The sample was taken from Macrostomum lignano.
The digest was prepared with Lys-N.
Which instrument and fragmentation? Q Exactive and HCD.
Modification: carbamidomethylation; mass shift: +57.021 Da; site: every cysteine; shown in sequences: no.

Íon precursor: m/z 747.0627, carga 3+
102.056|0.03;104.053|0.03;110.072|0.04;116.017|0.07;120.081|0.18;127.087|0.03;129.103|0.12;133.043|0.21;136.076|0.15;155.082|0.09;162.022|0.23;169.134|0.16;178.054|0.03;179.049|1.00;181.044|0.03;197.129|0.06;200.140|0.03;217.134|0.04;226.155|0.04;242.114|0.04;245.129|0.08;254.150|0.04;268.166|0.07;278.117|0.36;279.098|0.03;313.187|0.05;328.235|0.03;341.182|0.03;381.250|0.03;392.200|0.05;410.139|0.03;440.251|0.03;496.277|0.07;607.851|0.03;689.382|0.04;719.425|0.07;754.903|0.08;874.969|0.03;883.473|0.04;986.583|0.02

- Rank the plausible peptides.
  KAKPFFPGLIDYMLSGPVVC (99%)

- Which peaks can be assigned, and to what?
  y1 at 179.049, y2 at 278.117, immonium C(cam) at 133.043, immonium F at 120.081, PV-CO internal at 169.134, immonium Y at 136.076, PG internal at 155.082, PF internal at 245.129, b13++ at 754.903, b6 at 719.425, PGL internal at 268.166, PGLID internal at 496.277, PV internal at 197.129, PFF internal at 392.200, PF-CO internal at 217.134, b12++ at 689.382, b16++ at 883.473, GPV internal at 254.150, KP internal at 226.155, SGP internal at 242.114, SGPV internal at 341.182, DY internal at 279.098, b11++ at 607.851, immonium M at 104.053, PGLI internal at 381.250, b2 at 200.140, PG-CO internal at 127.087, b3 at 328.235, DYM internal at 410.139, b9 at 986.583

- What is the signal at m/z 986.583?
  The peak at m/z 986.583 belongs to b9, i.e. the first 9 residues (KAKPFFPGL), charge 1+.

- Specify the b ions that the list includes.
  b2, b3, b6, b9, b11, b12, b13 and b16.

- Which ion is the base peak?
  The peak at m/z 179.049 comes from y1, that is, the last residue (C), charge 1+.

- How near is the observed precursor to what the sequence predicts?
  Error +3.6 ppm vs. calculated m/z 747.0600.